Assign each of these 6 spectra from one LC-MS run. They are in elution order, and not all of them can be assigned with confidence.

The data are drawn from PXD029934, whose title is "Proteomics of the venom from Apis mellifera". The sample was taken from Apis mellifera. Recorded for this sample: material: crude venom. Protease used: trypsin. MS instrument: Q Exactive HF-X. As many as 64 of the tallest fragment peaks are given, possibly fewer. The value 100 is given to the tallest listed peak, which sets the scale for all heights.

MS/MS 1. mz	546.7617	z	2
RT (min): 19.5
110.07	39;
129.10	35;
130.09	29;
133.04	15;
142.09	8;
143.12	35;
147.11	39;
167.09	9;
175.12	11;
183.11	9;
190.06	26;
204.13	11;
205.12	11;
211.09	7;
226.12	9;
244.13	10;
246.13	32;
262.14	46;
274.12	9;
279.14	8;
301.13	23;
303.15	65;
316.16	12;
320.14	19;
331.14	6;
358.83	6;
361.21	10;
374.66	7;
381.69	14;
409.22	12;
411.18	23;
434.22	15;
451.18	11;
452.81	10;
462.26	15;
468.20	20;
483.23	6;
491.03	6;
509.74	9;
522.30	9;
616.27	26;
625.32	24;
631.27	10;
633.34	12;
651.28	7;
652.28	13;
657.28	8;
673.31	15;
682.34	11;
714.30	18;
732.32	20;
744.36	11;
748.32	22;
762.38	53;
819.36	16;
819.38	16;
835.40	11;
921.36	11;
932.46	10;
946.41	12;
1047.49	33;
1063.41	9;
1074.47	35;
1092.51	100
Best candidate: [+57.0215]-C[+57.0215]LHYTVDK - 70%; alternatively something unlisted - 30%
Peak labels:
ion	m/z
precursor	1092.51
a2	303.15
y6	762.38
y2	262.14
immonium H	110.07
y1	147.11
y1-H2O	129.10
y1-NH3	130.09
a1	190.06
y5	625.32
b5	732.32
b3	468.20
b5-H2O	714.30
immonium C(cam)	133.04
y4	462.26
y6 2+	381.69
b7	946.41
y6-H2O	744.36
y3	361.21
b4	631.27
y2-H2O	244.13
b2	331.14

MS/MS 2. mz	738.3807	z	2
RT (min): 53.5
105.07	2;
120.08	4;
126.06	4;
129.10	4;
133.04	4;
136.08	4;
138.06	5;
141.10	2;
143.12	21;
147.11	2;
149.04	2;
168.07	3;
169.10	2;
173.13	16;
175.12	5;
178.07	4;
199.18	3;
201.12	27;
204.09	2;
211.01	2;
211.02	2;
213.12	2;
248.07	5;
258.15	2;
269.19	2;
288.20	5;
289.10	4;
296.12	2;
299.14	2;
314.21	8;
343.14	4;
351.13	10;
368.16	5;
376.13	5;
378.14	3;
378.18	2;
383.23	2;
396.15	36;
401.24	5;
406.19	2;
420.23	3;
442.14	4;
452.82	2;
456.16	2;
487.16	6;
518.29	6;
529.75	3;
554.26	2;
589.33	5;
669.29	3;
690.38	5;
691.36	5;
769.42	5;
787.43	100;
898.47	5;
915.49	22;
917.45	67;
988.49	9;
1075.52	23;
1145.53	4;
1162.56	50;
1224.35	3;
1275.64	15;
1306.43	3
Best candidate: SLLSC[+57.0215]QPTATEIR - 99%
Bonds covered: 10 of 12
Peak labels:
ion	m/z
y7	787.43
y10	1162.56
b2	201.12
y9	1075.52
y8	915.49
a2	173.13
y11	1275.64
b3	314.21
y4	518.29
internal SC[+57.0215]	248.07
b4	401.24
y2	288.20
y6	690.38
y1	175.12
y7-H2O	769.42
y5	589.33
y8-NH3	898.47
internal SC[+57.0215]Q	376.13
immonium C(cam)	133.04
internal C[+57.0215]Q	289.10
y10-NH3	1145.53
y9-NH3 2+	529.75
b4-H2O	383.23

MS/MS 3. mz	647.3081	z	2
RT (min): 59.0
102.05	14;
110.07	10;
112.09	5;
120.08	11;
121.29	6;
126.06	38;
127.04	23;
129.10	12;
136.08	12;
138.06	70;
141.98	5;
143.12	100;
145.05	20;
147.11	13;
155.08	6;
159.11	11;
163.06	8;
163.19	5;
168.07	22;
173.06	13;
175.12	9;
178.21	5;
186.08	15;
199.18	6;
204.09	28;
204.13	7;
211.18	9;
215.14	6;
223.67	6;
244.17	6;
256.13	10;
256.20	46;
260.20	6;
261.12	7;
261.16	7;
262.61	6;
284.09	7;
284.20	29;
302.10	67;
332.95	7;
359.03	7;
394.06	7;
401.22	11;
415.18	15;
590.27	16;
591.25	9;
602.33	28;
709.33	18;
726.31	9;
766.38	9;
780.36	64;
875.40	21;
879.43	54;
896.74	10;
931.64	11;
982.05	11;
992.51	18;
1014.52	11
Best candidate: DGEIVATW[+31.9898]TNR - 85%; alternatively something unlisted - 15%
Bonds covered: 6 of 10
Peak labels:
ion	m/z
b3	302.10
y6	780.36
y7	879.43
internal IVA	284.20
y5	709.33
y8	992.51
y4-H2O	590.27
b4	415.18
immonium E	102.05
b2	173.06
y1	175.12
y4-NH3	591.25
b3-H2O	284.09
immonium R-NH3	112.09

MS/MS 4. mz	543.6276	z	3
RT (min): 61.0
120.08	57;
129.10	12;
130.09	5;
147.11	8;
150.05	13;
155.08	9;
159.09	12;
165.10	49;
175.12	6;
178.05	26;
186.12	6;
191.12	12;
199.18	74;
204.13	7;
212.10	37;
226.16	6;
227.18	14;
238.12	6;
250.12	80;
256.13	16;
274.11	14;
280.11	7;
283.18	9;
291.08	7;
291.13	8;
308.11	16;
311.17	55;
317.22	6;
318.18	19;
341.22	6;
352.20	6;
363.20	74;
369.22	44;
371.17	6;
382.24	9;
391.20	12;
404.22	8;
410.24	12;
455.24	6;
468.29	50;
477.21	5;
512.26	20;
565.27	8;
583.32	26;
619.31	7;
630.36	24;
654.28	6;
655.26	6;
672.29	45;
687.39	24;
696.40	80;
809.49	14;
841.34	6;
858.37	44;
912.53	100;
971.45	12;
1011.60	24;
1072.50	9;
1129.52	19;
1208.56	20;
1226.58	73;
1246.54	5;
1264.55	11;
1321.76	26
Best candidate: FC[+57.0215]PNVVPK[+57.0215]PLC[+57.0215]IK - 20%; alternatively FC[+57.0215]PNVVPKPLC[+57.0215]IK[+57.0215] - 10%; alternatively something unlisted - 70%
The site of the modification is ambiguous.
Peak labels (first sequence):
ion	m/z
y7	912.53
immonium F	120.08
y11	1321.76
y5	630.36
y8	1011.60
b2	308.11
y1-H2O	129.10
y1	147.11
a2	280.11
y1-NH3	130.09

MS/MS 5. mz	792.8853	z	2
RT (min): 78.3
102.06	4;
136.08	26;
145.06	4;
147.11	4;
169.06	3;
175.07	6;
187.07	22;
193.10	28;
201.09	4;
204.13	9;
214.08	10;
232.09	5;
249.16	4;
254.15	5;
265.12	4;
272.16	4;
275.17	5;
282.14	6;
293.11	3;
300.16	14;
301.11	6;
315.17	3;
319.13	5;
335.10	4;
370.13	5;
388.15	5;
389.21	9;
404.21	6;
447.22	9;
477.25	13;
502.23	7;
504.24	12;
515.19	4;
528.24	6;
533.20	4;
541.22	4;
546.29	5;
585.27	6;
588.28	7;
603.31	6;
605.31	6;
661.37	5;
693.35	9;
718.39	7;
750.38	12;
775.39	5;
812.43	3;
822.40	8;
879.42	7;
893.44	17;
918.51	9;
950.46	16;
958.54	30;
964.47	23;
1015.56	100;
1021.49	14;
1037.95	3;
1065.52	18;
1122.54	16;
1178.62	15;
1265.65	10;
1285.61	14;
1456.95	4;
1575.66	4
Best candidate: unidentified

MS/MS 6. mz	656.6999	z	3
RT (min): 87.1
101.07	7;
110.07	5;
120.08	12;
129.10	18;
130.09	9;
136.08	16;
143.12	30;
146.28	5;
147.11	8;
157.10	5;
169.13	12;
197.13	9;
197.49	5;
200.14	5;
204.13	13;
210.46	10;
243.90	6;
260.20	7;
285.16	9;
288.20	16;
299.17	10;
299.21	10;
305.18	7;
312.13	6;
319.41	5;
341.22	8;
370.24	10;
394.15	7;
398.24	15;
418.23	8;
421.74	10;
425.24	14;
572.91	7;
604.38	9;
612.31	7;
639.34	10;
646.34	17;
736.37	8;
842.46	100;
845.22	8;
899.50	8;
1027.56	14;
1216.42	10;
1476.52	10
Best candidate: [+57.0215]-IKPTTPFGQVPVLDVDGK - 20%; alternatively IK[+57.0215]PTTPFGQVPVLDVDGK - 15%; alternatively something unlisted - 65%
The site of the modification is ambiguous.
Peak labels (first sequence):
ion	m/z
a1	143.12
y1-H2O	129.10
y6	646.34
b9	1027.56
internal PVLD	425.24
y2	204.13
internal VP-CO	169.13
immonium F	120.08
b7 2+	421.74
internal PVLDVD	639.34
b2	299.21
internal GQV	285.16
internal VP	197.13
y1-NH3	130.09
b8	899.50
y1	147.11
y4	418.23
immonium Q	101.07